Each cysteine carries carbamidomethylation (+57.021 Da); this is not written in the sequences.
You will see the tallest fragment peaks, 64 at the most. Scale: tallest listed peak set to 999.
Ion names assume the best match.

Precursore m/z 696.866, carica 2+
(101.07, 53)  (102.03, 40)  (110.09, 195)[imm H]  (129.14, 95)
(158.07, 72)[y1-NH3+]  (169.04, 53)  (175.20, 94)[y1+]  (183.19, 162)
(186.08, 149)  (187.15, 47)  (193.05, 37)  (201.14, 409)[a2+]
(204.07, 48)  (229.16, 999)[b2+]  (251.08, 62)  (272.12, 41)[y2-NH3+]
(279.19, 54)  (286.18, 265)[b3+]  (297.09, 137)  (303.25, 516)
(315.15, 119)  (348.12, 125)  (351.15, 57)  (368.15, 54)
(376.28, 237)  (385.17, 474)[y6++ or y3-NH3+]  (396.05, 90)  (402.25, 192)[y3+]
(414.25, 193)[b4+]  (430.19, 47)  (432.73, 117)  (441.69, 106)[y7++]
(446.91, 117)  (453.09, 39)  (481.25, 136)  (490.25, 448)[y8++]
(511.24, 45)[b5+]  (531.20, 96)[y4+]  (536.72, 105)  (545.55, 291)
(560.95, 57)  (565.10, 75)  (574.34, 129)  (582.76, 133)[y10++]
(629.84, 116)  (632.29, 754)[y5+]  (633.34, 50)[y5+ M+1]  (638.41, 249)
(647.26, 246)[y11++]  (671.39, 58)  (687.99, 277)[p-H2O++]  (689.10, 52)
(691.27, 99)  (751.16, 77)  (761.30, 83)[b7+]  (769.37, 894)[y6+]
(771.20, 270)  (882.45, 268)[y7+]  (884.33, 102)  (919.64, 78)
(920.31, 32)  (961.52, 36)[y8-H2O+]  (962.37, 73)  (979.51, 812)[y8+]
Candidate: VEGQPLHTELNR - 99%
Mods: none | Calculated mass: 1391.7157 Da | Matched intensity: 62% | Bonds covered: 10 of 11 | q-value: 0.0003 | Precursor neutral mass: 1391.717 Da | Order taken from the database: L10-N11

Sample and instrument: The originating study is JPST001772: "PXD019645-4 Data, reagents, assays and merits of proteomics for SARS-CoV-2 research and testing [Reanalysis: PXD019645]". Cleaved with trypsin. What were the spectra measured on? Orbitrap Fusion Lumos. Fragment masses are of low resolution, good to about 0.5 m/z.